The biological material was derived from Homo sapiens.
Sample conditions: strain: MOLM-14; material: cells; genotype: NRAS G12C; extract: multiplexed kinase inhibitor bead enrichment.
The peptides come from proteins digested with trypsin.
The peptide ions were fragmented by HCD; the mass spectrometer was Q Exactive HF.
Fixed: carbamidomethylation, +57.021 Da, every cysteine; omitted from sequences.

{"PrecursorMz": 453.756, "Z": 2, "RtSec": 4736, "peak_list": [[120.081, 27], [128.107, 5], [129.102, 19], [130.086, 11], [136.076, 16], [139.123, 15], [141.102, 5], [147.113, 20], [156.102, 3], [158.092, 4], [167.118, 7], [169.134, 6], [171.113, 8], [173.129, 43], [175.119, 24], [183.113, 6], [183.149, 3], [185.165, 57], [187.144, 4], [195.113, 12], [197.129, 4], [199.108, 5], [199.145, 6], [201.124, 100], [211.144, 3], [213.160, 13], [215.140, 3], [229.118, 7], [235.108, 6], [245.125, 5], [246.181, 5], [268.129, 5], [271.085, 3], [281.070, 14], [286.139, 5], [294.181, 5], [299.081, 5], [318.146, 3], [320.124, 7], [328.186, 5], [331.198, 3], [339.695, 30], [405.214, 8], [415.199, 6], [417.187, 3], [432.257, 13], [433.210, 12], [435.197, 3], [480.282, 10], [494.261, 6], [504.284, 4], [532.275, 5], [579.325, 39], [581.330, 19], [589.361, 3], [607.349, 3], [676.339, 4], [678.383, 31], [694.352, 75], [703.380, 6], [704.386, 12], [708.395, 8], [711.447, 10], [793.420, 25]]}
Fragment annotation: immonium F (120.081); y(1)-NH3 (158.092); y(1) (175.119); a(2) (185.165); b(2) (213.160); y(2)-NH3 (245.125); int(DFG) (320.124); b(3) (328.186); int(FGLS) (405.214); y(4) (432.257); int(DFGL) (433.210); a(5) (504.284); b(5) (532.275); y(5) (579.325); y(6)-H2O (676.339); y(6) (694.352); y(7) (793.420)
Top candidate: IVDFGLSR
ID confidence: 99%
PTMs: none
Molecular formula: C41H67N11O12
Cleavages seen: 6 of 7
Protein: Serine/threonine-protein kinase 17A (STK17A, Q9UEE5)
Species: Homo sapiens
Observed mass: 905.497 Da
Residues the ladder does not order: L6-S7